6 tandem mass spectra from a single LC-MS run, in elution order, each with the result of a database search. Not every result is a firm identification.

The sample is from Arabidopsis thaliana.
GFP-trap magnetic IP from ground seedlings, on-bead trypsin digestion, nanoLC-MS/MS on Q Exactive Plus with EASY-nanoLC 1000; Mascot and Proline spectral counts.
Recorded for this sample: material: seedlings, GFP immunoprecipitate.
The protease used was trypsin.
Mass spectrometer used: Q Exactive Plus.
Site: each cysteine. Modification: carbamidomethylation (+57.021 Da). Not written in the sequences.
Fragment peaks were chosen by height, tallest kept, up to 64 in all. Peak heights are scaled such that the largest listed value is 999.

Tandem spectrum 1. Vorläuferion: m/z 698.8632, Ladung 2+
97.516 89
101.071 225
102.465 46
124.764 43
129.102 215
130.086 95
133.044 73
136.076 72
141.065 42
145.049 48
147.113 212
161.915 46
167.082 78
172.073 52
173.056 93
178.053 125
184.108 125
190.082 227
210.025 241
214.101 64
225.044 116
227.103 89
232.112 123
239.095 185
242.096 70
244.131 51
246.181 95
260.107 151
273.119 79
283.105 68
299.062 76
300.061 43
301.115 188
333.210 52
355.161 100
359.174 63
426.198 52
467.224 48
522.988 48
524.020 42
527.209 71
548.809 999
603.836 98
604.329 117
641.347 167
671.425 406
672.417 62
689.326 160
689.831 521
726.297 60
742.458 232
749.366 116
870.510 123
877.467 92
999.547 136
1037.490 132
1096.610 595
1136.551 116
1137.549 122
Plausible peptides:
1) N(deam)GQPEQAPLRGTK (prob. 99%)
Mods: deamidation on N1
Backbone bonds with an ion: 8 of 12
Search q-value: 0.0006
Measured neutral mass: 1395.712 Da
Assigned peaks:
101.07 imm(Q)
129.10 y1-18
130.09 y1-17
147.11 y1
173.06 b2
227.10 int. PE
273.12 a3
283.11 b3-18
301.12 b3
355.16 int. QPE
426.20 int. PEQA
527.21 b5
548.81 y10^2+
603.84 y11-18^2+
604.33 y11-17^2+
641.35 y12^2+
671.43 y6
726.30 b7
742.46 y7
870.51 y8
999.55 y9
1096.61 y10

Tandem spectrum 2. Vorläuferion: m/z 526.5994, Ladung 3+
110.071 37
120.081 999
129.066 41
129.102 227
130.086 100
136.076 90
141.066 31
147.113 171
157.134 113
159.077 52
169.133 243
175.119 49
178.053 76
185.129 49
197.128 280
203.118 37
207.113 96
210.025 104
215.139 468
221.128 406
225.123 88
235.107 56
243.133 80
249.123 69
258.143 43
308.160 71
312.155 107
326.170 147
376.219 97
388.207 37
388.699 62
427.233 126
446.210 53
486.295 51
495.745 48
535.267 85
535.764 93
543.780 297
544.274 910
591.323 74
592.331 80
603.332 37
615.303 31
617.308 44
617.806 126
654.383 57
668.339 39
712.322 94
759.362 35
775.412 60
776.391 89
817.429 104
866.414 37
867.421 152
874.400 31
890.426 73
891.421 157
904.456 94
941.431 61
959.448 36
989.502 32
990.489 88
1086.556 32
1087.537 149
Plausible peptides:
1) ELTFPVDERN(deam)TQK (prob. 95%)
Mods: deamidation on N10
Backbone bonds with an ion: 8 of 12
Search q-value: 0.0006
Measured neutral mass: 1576.776 Da
Assigned peaks:
120.08 imm(F)
129.10 y1-18
130.09 y1-17
147.11 y1
169.13 int. PV-28
197.13 int. PV
215.14 a2
221.13 int. TF-28
225.12 b2-18
243.13 b2
249.12 int. TF
258.14 y2-17
312.16 int. PVD
326.17 b3-18
376.22 y3
388.70 y6^2+
446.21 y7^2+
495.75 y8^2+
535.27 b9-18^2+
535.76 b9-17^2+
544.27 b9^2+
617.81 y10^2+
668.34 y11^2+
712.32 int. PVDERN(deam)
759.36 y6-17
776.39 y6
874.40 y7-17
891.42 y7
990.49 y8
1087.54 b9

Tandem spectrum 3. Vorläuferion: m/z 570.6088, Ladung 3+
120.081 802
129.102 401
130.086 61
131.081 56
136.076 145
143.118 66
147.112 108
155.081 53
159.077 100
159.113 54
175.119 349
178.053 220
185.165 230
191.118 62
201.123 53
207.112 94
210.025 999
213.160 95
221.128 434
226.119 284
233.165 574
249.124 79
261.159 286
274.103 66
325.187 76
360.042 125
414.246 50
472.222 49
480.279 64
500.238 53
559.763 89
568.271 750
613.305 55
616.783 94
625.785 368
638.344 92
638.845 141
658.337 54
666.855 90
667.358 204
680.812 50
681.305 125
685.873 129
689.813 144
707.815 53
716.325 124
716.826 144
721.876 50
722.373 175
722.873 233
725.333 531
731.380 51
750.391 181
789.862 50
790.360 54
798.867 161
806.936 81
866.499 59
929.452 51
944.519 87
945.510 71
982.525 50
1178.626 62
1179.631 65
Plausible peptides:
1) LFAQN(deam)HNDRHSVDR (prob. 95%)
Mods: deamidation on N5
Backbone bonds with an ion: 7 of 13
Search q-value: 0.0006
Measured neutral mass: 1708.805 Da
Assigned peaks:
120.08 imm(F)
175.12 y1
233.17 a2
261.16 b2
559.76 y9-17^2+
568.27 y9^2+
613.31 y5
616.78 y10-18^2+
625.79 y10^2+
680.81 y11-18^2+
681.31 y11-17^2+
689.81 y11^2+
716.33 y12-18^2+
716.83 y12-17^2+
725.33 y12^2+
789.86 y13-18^2+
790.36 y13-17^2+
798.87 y13^2+

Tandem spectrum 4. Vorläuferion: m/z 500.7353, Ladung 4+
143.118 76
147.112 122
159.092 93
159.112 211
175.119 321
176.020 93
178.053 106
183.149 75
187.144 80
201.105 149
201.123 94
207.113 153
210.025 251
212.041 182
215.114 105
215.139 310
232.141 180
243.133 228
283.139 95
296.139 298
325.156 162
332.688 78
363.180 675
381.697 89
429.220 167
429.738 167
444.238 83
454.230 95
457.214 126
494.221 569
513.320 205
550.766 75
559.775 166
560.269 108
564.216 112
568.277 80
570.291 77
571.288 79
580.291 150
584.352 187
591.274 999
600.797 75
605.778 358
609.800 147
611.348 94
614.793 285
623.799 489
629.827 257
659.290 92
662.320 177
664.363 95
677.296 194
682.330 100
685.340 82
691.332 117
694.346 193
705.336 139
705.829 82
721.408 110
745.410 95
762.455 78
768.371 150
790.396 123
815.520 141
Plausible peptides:
1) GTH(ox)HDIIGRDQYPMMGR (prob. 60%)
2) GTHH(ox)DIIGRDQYPMMGR (prob. 15%)
The fragments leave the site open.
Measured neutral mass: 1998.912 Da
Assigned peaks (top candidate):
175.12 y1
215.11 y2-17
232.14 y2
283.14 b8^3+
296.14 y5^2+
363.18 y3
457.21 int. GRDQ
494.22 y4
550.77 b10-18^2+
559.78 b10^2+
564.22 b5
591.27 y5
605.78 y10^2+
614.79 b11-18^2+
623.80 b11^2+
659.29 b6-18
662.32 y11^2+
677.30 b6
705.34 b12^2+
790.40 b7

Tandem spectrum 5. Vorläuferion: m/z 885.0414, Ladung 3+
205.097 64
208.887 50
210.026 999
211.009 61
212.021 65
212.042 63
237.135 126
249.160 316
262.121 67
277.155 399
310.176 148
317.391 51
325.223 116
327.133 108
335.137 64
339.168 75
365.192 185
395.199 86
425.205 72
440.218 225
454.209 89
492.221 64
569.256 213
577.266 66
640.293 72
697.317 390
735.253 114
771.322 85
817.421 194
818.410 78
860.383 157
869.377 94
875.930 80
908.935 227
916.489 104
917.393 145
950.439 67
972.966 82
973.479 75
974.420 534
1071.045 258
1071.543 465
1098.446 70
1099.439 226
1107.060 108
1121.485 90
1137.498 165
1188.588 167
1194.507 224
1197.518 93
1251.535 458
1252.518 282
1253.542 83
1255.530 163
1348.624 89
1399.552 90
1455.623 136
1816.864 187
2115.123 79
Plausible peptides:
1) VHQPN(deam)YEDDVGFGGYGGYGAGSDYK (prob. 95%)
Mods: deamidation on N5
Backbone bonds with an ion: 18 of 24
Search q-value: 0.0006
Measured neutral mass: 2652.102 Da
Assigned peaks:
237.14 b2
262.12 int. GFG
310.18 y2
335.14 int. GGYG
365.19 b3
425.21 y3
569.26 y5
577.27 b5
640.29 y6
697.32 y7
735.25 int. PN(deam)YEDD
860.38 y8
869.38 b7
917.39 y9
974.42 y10
1099.44 b9
1137.50 y11
1194.51 y12
1251.54 y13
1255.53 b11
1455.62 y15

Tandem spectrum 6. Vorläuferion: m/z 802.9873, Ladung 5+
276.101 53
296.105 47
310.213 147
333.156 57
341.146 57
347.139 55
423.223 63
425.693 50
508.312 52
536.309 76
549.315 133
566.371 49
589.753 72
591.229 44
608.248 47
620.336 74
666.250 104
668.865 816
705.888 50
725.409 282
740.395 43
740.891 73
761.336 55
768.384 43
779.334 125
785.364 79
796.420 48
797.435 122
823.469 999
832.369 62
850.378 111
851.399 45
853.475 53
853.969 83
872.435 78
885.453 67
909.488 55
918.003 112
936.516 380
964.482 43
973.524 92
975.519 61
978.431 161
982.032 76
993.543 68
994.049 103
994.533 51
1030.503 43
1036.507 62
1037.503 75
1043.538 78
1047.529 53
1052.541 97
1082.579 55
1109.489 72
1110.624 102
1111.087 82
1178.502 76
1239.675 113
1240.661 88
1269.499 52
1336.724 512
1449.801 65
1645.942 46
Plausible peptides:
1) TFCQELAQMCYVSGMAFNPEPVLPPVSARPEQVEK at M+1 (prob. 90%)
Mods: only the fixed ones
Backbone bonds with an ion: 13 of 34
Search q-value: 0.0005
Measured neutral mass: 4009.900 Da (M+1 peak)
Assigned peaks:
276.10 int. SGM
310.21 int. PVL
333.16 int. AFN
341.15 int. NPE
347.14 int. SGMA
423.22 int. PEPV
536.31 int. PEPVL
549.32 y15^3+
620.34 y11^2+
666.25 b5
668.87 y12^2+
725.41 y13^2+
761.34 b6-18
779.33 b6
823.47 y15^2+
832.37 b7-18
850.38 b7
936.52 y17^2+
978.43 b8
993.54 y18^2+
994.05 y18^2+ isotope
1043.54 y9
1109.49 b9
1239.68 y11
1269.50 b10
1336.72 y12
1449.80 y13
1645.94 y15